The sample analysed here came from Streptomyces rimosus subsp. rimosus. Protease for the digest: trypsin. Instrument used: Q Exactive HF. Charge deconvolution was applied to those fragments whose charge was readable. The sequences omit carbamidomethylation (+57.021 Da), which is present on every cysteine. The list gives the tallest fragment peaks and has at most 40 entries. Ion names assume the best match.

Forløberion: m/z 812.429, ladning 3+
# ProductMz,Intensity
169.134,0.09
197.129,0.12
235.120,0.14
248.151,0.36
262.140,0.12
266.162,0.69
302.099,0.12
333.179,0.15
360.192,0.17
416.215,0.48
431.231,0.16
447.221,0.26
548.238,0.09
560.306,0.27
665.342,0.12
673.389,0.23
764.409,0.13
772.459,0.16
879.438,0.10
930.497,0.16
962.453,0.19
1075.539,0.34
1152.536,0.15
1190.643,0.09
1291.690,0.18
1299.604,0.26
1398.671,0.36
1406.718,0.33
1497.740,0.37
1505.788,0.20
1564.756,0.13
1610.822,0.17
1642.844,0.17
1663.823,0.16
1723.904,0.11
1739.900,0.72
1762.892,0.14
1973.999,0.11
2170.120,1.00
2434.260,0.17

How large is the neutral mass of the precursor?
The neutral mass is 2434.265 Da, from (m/z − 1.00728) × 3.

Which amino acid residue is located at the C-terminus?
Lysine [K].

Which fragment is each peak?
int PV-CO	169.13
int PV	197.13
int PH	235.12
b2-H2O	248.15
y2	262.14
b2	266.16
y3	333.18
int PVY	360.19
int PVYA	431.23
y4	447.22
y5	560.31
int PVYAPH	665.34
y6	673.39
y7	772.46
b8	930.50
y11	1190.64
y12	1291.69
y13	1406.72
y14	1505.79
b14	1564.76
y15	1642.84
b15	1663.82
y16	1739.90
b16	1762.89
y18	1974.00
y20	2170.12

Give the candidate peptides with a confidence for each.
1. HKPVYAPHVDTGDFVVIINADK [99%]

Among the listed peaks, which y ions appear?
y2, y3, y4, y5, y6, y7, y11, y12, y13, y14, y15, y16, y18 and y20.

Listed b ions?
b2, b8, b14, b15 and b16.